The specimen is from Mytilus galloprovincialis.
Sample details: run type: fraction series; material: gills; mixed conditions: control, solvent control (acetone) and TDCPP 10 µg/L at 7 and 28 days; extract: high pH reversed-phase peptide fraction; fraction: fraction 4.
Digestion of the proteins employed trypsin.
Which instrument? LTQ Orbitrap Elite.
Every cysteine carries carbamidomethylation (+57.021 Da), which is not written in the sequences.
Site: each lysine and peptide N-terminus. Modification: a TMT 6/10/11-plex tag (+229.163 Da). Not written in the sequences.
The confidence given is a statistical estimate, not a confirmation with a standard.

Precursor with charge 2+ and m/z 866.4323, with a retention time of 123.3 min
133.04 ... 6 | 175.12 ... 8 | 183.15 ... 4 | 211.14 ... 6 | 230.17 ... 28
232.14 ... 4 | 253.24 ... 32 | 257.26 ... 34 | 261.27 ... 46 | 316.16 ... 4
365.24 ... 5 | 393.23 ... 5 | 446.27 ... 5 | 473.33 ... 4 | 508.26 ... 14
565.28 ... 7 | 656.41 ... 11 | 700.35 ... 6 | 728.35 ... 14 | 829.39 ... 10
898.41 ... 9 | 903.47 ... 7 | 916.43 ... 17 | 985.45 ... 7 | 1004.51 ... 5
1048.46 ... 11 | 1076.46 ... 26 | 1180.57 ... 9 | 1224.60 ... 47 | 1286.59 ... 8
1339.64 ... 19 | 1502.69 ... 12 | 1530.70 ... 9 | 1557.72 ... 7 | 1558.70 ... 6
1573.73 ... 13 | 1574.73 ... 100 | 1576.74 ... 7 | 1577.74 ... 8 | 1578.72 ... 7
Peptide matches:
#1 YDGYTSCPLITGR, confident
PTMs: only the fixed ones
Calculated mass: 1730.8501 Da
Intensity explained: 47%
Bond coverage: 10 of 12
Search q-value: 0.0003
Residues whose order the peaks leave open: P8-L9, I10-T11
Peaks accounted for: Imm-C(cam) = 133.04 | y1 = 175.12 | whole tag = 230.17 | y2 = 232.14 | y3-NH3 = 316.16 | a1 = 365.24 | b1 = 393.23 | y4 = 446.27 | b2 = 508.26 | b3 = 565.28 | y6 = 656.41 | a4 = 700.35 | b4 = 728.35 | b5 = 829.39 | b6-H2O = 898.41 | y8 = 903.47 | b6 = 916.43 | y9 = 1004.51 | a7 = 1048.46 | b7 = 1076.46 | y11 = 1224.60 | b9 = 1286.59 | y12 = 1339.64